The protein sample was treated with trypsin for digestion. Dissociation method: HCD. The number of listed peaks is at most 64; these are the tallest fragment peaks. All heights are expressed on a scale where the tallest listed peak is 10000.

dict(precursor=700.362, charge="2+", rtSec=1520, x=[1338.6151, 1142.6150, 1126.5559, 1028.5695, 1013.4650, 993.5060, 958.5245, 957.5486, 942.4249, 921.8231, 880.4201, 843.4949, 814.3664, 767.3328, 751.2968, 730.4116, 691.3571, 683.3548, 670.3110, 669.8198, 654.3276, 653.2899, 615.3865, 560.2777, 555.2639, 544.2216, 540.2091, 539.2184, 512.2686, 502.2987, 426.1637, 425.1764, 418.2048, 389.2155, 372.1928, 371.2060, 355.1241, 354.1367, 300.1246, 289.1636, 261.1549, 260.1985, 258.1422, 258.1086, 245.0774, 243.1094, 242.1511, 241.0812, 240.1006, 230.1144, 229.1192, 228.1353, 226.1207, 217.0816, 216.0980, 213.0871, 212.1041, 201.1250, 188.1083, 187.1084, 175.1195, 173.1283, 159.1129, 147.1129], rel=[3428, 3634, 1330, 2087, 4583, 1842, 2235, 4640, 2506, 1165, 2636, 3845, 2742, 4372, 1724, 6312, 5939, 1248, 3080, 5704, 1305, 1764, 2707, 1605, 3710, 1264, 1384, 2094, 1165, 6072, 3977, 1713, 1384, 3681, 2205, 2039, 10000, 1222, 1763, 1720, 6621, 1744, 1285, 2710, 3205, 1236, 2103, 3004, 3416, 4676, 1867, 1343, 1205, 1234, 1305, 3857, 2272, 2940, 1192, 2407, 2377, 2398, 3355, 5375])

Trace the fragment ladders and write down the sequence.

At charge 2+, a precursor m/z of 700.362 gives a neutral mass of 1398.709 Da.

y ions in order from the C-terminus, measured from water plus a proton (19.018):
y1 147.1129: +128.0951 = K
y2 261.1549: +114.0420 = N
y3 389.2155: +128.0606 = Q
y4 502.2987: +113.0832 = L/I
y5 615.3865: +113.0878 = L/I
y6 730.4116: +115.0251 = D
y7 843.4949: +113.0833 = L/I
y8 957.5486: +114.0537 = N
y9 1028.5695: +71.0209 = A
y10 1142.6150: +114.0455 = N
Beyond the last y ion, up to the whole peptide (MH+): 257.10 = a gap consistent with A + W, or C(+57.02) + P, or E + Q

b ladder as read from the N-terminus, with a proton (1.007) as the base:
b2 258.1086: +257.1013 = a gap consistent with A + W, or C(+57.02) + P, or E + Q
b 670.3110: +412.2024 = an unassigned stretch

Combined: <257.1013>NANLDLLQNK. These steps give only the mass of each gap. Any L could be I.

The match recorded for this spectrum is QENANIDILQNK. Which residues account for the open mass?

257.1013 = QE (calculated 257.101)
Its calculated mass is 1398.710 Da, and the precursor gives 1398.709.

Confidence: secure, 99%
Peaks accounted for: y1 = 147.11, int ID-28 = 201.13, int NI = 228.14, int ID = 229.12, a2 = 230.11, b2-18 = 240.10, b2-17 = 241.08, int LQ = 242.15, int QN = 243.11, b2 = 258.11, y2 = 261.15, b3-18 = 354.14, b3-17 = 355.12, y3-18 = 371.21, y3-17 = 372.19, y3 = 389.22, b4-18 = 425.18, b4-17 = 426.16, y4 = 502.30, b5-18 = 539.22, b5-17 = 540.21, y5 = 615.39, b6-17 = 653.29, b6 = 670.31, p-18^2+ = 691.36, y6 = 730.41, b7-18 = 767.33, y7 = 843.49, b8-18 = 880.42, y8 = 957.55, b9-18 = 993.51, y9 = 1028.57, y10 = 1142.62
Probably mixed in: VSIDEQSPDIAQC(+57.02)VHENR [z=3] - y1 = 175.12, b2 = 187.11, y2 = 289.16, y3 = 418.20, y4 = 555.26, y5 = 654.33, y6 = 814.37, y7 = 942.42, y8 = 1013.47, y11 = 1338.62